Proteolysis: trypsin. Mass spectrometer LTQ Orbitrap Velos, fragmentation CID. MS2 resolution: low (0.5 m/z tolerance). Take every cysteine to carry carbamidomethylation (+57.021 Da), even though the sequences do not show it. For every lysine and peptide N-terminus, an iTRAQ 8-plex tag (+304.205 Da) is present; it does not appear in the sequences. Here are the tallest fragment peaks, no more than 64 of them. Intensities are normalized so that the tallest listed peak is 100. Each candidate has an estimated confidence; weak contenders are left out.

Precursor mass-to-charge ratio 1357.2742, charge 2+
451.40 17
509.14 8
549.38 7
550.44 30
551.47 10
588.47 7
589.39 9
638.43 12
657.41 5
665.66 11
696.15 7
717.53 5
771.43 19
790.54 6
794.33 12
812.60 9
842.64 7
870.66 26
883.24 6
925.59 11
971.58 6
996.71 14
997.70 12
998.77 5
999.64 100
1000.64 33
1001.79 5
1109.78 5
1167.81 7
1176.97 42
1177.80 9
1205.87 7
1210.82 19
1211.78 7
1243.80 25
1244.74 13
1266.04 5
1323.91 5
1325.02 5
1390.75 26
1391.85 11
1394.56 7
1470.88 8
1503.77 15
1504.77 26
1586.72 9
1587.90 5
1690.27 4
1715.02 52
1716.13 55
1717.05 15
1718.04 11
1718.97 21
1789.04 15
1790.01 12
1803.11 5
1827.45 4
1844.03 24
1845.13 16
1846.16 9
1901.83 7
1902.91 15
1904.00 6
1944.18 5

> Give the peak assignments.
451.40 = y_1 +K | 550.44 = y_2 +V | 665.66 = y_3 +D | 812.60 = y_4 +F | 925.59 = y_5 +L | 996.71 = y_6 +A | 1109.78 = y_7 +L | 1210.82 = y_8 +T | 1323.91 = y_9 +I | 1470.88 = y_10 +F | 1715.02 = y_12 +PF | 1844.03 = y_13 +E | 1176.97 = y_18^2+ | 657.41 = b_4 | 771.43 = b_5 +N | 870.66 = b_6 +V | 999.64 = b_7 +E | 1243.80 = b_9 +PF | 1390.75 = b_10 +F | 1503.77 = b_11 +I | 1718.04 = b_13 +TL | 1789.04 = b_14 +A | 1167.81 = y_18-18^2+ | 842.64 = a_6 | 971.58 = a_7 | 551.47 = y_2 13C | 1000.64 = b_7 13C | 1211.78 = y_8 13C | 1244.74 = b_9 13C | 1325.02 = y_9 13C | 1391.85 = b_10 13C | 1716.13 = y_12 13C | 1790.01 = b_14 13C | 1845.13 = y_13 13C

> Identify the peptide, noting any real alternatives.
GPPTNVEPFFITLALFDVK
Conf.: confident

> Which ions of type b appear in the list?
b4, b5, b6, b7, b9, b10, b11, b13 and b14.